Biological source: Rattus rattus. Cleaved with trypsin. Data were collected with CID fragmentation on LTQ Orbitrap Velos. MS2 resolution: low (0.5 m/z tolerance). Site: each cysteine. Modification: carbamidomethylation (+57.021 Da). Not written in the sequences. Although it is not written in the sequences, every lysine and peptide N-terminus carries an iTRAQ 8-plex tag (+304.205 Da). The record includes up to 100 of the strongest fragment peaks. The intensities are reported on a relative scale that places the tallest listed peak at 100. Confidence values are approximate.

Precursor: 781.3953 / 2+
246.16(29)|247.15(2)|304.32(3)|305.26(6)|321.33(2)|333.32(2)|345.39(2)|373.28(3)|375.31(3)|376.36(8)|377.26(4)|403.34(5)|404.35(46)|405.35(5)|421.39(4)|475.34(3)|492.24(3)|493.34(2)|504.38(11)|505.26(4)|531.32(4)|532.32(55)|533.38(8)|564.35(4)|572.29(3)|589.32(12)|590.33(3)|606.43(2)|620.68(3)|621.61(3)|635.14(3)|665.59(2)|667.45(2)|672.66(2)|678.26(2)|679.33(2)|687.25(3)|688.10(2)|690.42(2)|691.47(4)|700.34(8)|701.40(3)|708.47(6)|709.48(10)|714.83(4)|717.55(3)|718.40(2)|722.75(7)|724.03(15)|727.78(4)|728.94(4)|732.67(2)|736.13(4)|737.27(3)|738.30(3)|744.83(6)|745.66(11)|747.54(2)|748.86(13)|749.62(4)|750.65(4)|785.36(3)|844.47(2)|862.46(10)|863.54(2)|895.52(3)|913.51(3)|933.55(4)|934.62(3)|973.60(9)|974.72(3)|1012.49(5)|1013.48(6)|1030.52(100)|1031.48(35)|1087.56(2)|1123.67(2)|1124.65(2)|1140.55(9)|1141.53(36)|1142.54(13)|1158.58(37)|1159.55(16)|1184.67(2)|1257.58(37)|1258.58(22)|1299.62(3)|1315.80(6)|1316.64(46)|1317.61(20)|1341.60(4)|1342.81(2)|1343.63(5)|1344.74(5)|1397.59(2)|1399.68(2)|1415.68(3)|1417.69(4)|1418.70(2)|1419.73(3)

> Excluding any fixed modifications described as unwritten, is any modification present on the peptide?
No, nothing to report.

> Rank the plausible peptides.
VQPASGENGGDAR 99%

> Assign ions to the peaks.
[(1030.52, "y(11)"), (532.32, "b(2)"), (1316.64, "b(11)"), (404.35, "b(1)"), (1158.58, "y(12)"), (1141.53, "y(12)-NH3"), (1031.48, "y(11)+i"), (246.16, "y(2)"), (1317.61, "b(11)+i"), (1159.55, "y(12)+i"), (1142.54, "y(12)-NH3+i"), (589.32, "y(6)"), (504.38, "a(2)"), (862.46, "y(9)"), (973.60, "b(7)"), (1140.55, "y(12)-H2O"), (533.38, "b(2)+i"), (700.34, "y(7)-H2O or b(4)"), (376.36, "a(1)"), (1013.48, "y(11)-NH3"), (405.35, "b(1)+i"), (1012.49, "y(11)-H2O"), (933.55, "y(10)"), (974.72, "b(7)+i"), (934.62, "y(10)+i"), (475.34, "y(5)"), (590.33, "y(6)+i"), (1299.62, "b(11)-NH3"), (572.29, "y(6)-NH3"), (1087.56, "b(8)"), (863.54, "y(9)+i"), (1184.67, "b(10)-NH3")]

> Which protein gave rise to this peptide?
Oxysterol-binding protein (Osbp, D4A9D8, Rattus norvegicus), residues 653 to 665.

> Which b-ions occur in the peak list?
b1, b2, b7, b8 and b11.